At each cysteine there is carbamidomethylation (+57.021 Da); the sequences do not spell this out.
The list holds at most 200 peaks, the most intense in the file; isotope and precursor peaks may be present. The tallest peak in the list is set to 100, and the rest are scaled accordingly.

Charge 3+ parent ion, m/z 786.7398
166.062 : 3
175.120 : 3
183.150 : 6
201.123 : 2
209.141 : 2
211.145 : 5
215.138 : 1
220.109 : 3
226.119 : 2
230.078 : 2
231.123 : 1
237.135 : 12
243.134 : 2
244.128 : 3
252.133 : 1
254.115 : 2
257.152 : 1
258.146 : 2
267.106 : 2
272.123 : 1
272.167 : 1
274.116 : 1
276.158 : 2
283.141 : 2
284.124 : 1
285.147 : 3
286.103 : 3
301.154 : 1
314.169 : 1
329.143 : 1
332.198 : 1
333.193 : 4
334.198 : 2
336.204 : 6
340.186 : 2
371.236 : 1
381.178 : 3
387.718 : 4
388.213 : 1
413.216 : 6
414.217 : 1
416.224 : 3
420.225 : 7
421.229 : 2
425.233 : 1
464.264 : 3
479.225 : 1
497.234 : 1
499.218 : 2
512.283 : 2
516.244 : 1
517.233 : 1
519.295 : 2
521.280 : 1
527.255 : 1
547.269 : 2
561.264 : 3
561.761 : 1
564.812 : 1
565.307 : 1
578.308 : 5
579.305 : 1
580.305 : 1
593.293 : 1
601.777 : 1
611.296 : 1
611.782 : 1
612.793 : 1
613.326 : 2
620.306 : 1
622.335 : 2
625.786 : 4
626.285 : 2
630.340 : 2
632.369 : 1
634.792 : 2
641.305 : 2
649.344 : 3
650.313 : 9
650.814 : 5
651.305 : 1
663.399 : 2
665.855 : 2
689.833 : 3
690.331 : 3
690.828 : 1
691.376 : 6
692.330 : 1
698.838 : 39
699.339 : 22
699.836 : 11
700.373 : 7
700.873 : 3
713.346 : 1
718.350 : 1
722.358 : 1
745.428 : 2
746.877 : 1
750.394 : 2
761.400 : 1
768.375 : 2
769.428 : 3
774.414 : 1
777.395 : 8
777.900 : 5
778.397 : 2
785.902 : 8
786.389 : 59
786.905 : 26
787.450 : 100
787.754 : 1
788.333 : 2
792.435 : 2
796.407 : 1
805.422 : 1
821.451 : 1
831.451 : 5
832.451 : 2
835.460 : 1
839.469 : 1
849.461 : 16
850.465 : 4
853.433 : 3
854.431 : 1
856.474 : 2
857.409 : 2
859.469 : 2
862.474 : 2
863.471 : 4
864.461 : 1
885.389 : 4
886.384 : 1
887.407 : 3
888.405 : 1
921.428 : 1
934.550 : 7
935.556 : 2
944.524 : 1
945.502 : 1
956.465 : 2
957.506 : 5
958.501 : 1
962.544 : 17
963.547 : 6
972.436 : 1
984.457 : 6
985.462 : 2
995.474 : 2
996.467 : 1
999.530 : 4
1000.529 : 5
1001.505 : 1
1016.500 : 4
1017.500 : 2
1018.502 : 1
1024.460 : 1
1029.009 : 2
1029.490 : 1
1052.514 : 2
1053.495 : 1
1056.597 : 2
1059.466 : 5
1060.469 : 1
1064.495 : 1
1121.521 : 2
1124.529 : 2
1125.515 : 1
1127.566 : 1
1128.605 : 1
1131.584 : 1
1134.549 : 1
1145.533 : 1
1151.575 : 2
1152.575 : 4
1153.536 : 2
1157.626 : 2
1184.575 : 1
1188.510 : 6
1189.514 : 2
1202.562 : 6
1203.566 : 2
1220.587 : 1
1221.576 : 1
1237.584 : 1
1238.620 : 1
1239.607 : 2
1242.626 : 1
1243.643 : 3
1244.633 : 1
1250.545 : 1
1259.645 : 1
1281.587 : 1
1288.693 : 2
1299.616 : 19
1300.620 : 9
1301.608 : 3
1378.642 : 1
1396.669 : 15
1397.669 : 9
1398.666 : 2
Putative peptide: VHVQGGITGLPPGEYGFHVHEK
Confidence: very strong
Monoisotopic mass: 2357.1917 Da
Precursor error: +2.5 ppm
Matched intensity: 38%
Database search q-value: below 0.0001
Precursor neutral mass: 2357.198 Da
Residues whose order the peaks leave open: V1-H2, I7-T8, E21-K22
Annotated peaks: 183.150 internal LP-28 | 209.141 a2 | 211.145 internal LP | 215.138 internal IT | 237.135 b2 | 252.133 internal PPG | 258.146 y2-18 | 276.158 y2 | 284.124 internal PGE | 336.204 b3 | 381.178 internal PPGE | 387.718 b8-18^2+ | 388.213 b8-17^2+ | 413.216 y3 | 414.217 y3 iso1 | 425.233 b9^2+ | 464.264 b4 | 512.283 y4 | 521.280 b5 | 578.308 b6 | 641.305 y11-18^2+ | 649.344 y5 | 650.313 y11^2+ | 650.814 y11^2+ iso1 | 689.833 y12-18^2+ | 690.331 y12-18^2+ iso1 | 690.828 y12-18^2+ iso2 | 698.838 y12^2+ | 699.339 y12^2+ iso1 | 699.836 y12^2+ iso2 | 792.435 b8 | 796.407 y6 | 831.451 b9-18 | 832.451 b9-18 iso1 | 849.461 b9 | 850.465 b9 iso1 | 853.433 y7 | 854.431 y7 iso1 | 934.550 a10 | 935.556 a10 iso1 | 962.544 b10 | 963.547 b10 iso1 | 1016.500 y8 | 1017.500 y8 iso1 | 1018.502 y8 iso2 | 1145.533 y9 | 1202.562 y10 | 1203.566 y10 iso1 | 1299.616 y11 | 1300.620 y11 iso1 | 1396.669 y12 | 1397.669 y12 iso1 | 1398.666 y12 iso2

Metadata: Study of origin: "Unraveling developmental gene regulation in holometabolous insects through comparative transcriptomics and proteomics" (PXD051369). This sample is of Bombyx mori origin. The sample: material: whole animal; time: pupa, day 3 post-pupation; stage: pupa. Proteolysis: trypsin. Note that the data were acquired on Orbitrap Exploris 480 with HCD fragmentation.